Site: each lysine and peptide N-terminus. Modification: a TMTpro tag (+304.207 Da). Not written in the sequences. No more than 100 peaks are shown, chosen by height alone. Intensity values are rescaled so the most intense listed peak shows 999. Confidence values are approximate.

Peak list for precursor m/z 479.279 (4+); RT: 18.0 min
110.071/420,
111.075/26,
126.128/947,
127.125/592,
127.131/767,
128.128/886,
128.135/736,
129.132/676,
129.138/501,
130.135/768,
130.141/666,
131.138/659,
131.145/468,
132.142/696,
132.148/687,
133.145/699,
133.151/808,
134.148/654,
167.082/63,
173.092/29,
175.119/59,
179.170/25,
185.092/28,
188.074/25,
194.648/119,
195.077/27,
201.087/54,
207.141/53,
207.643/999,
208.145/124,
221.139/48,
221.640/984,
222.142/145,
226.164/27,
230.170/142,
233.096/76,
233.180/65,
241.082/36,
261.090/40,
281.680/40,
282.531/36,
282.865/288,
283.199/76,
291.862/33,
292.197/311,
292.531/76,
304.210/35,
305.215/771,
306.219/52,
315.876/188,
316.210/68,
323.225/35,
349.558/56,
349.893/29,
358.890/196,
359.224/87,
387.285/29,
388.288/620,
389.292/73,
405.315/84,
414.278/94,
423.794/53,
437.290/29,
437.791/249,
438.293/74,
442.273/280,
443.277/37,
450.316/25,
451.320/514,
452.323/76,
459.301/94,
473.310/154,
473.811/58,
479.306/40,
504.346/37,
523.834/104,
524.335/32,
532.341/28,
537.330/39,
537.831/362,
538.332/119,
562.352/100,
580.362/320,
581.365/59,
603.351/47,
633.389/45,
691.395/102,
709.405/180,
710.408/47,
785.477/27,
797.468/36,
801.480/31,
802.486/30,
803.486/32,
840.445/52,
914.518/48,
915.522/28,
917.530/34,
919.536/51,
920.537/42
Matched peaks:
- immonium H, 110.071
- immonium H iso1, 111.075
- tag reporter, 126.128
- tag reporter, 127.125
- tag reporter, 127.131
- tag reporter, 128.128
- tag reporter, 128.135
- tag reporter, 129.132
- tag reporter, 129.138
- tag reporter, 130.135
- tag reporter, 130.141
- tag reporter, 131.138
- tag reporter, 131.145
- tag reporter, 132.142
- tag reporter, 132.148
- tag reporter, 133.145
- tag reporter, 133.151
- tag reporter, 134.148
- int AE-28, 173.092
- int AE, 201.087
- b1^2, 221.640
- b1^2 iso1, 222.142
- y1^2, 226.164
- int EM-28, 233.096
- int EM, 261.090
- y2-18^2, 281.680
- b2^3, 292.197
- b2^3 iso1, 292.531
- cleaved tag, 305.215
- cleaved tag iso1, 306.219
- b3^3, 315.876
- b3^3 iso1, 316.210
- b4^3, 358.890
- b4^3 iso1, 359.224
- a1, 414.278
- b2^2, 437.791
- b2^2 iso1, 438.293
- b1, 442.273
- b1 iso1, 443.277
- y1, 451.320
- y1 iso1, 452.323
- b3^2, 473.310
- b3^2 iso1, 473.811
- int KA, 504.346
- b4^2, 537.831
- b4^2 iso1, 538.332
- y2-18, 562.352
- y2, 580.362
- y2 iso1, 581.365
- b5^2, 603.351
- int KAE, 633.389
- y3-18, 691.395
- y3, 709.405
- y3 iso1, 710.408
- y4, 840.445
Shortlist:
- HKAEMEEK: 99%
PTMs: only the fixed ones | Molecular formula: C65[13C]21H143N15[15N]6O24S | Theoretical neutral mass: 1913.0862 Da | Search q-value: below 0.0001 | Organism: Homo sapiens | Neutral mass: 1913.087 Da

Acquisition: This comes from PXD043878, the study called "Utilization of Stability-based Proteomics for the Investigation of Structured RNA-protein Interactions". This one is from Homo sapiens. Sample conditions: strain: LNCaP; material: nuclear lysate. enzyme=trypsin. MS/MS on Orbitrap Exploris 480, fragmentation by HCD.